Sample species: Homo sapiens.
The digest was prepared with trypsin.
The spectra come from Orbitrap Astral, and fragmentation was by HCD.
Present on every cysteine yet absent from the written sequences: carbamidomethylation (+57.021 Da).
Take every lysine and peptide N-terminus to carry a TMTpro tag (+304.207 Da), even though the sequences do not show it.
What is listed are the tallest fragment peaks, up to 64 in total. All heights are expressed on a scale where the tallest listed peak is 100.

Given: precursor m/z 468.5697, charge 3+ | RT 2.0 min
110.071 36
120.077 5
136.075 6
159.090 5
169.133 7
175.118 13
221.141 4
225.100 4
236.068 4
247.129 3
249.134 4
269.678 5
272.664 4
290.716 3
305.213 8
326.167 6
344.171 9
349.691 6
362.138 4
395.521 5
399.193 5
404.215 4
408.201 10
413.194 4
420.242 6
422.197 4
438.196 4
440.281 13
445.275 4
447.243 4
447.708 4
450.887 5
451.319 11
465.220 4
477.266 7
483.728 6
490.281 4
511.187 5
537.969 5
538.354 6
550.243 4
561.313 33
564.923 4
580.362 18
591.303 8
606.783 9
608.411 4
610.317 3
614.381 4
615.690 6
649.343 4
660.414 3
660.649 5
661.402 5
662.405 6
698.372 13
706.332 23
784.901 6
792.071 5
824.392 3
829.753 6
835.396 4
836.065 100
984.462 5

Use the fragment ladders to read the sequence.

Precursor m/z = 468.5697, charge = 3+, neutral mass = 1402.687 Da.

y-ion series, C-terminus onward, starting at 19.018 (water plus a proton):
y1 175.118: +156.100 = R
y? 561.313: +386.195 = a stretch of undetermined residues
y? 698.372: +137.059 = H
y? 984.462: +286.090 = a stretch of undetermined residues
From the final y ion to the whole peptide (MH+): 419.23 = D with the terminal +304.21

b ions in order from the N-terminus, measured from a proton (1.007):
b1 420.242: +419.235 = D with the terminal +304.21
b2 477.266: +57.024 = G
b3 591.303: +114.037 = N
b4 706.332: +115.029 = D

Result: DGNDH{386.195}R, incomplete where a mass is shown.

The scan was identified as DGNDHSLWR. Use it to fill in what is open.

SLW weighs 386.195, for the gap of 386.195.
Its calculated mass is 1402.691 Da, and the precursor gives 1402.687.

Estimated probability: 99%
Ions assigned:
immonium H: 110.071
immonium W: 159.090
y1: 175.118
whole tag: 305.213
y2-NH3: 344.171
y5(2+): 349.691
b5-H2O(2+): 413.194
b1: 420.242
b5(2+): 422.197
b2: 477.266
y8-H2O(2+): 483.728
y4: 561.313
b3: 591.303
b8-NH3(2+): 606.783
y5: 698.372
b4: 706.332
y8: 984.462